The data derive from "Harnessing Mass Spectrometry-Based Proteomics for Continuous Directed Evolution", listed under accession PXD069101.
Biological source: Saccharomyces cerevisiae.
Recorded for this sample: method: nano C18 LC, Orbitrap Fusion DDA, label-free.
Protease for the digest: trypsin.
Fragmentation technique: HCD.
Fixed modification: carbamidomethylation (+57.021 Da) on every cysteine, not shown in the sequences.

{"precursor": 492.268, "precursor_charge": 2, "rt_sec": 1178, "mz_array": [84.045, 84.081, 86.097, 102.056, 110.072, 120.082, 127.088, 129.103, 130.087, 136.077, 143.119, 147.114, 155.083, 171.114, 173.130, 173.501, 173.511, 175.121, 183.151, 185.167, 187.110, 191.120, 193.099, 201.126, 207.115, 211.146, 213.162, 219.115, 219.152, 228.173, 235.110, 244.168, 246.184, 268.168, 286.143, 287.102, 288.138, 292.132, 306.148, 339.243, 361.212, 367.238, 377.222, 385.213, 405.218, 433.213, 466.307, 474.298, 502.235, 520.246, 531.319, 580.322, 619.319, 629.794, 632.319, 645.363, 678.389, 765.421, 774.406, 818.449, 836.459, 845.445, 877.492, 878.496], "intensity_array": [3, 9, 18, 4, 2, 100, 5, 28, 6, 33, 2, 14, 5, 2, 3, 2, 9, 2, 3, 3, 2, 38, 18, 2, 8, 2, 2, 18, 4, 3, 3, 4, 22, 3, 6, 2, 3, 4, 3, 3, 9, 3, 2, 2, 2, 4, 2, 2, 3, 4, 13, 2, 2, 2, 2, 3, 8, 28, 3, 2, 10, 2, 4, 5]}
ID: FASFGIDVK 99%
PTMs: none | Monoisotopic mass: 982.5124 Da | Explained intensity: 71% | Protein match: 4-nitrophenylphosphatase (PHO13, P19881) | Neutral mass: 982.521 Da | Order not fixed by the main ion series: none
Identified fragments:
y1	147.114
y2	246.184
y3	361.212
y4	474.298
y5	531.319
y6	678.389
y7	765.421
y8	836.459
b2	219.115
b3	306.148
y1-H2O	129.103
y1-NH3	130.087
y2-H2O	228.173
y8-H2O	818.449
b3-H2O	288.138
a2	191.120
internal GI-CO	143.119
internal GI	171.114
internal SF-CO	207.115
internal SF	235.110
internal GID	286.143
internal SFG	292.132
internal GIDV	385.213
internal SFGI	405.218
internal FGID	433.213
imm(K-NH3)	84.081
imm(L/I)	86.097
imm(F)	120.082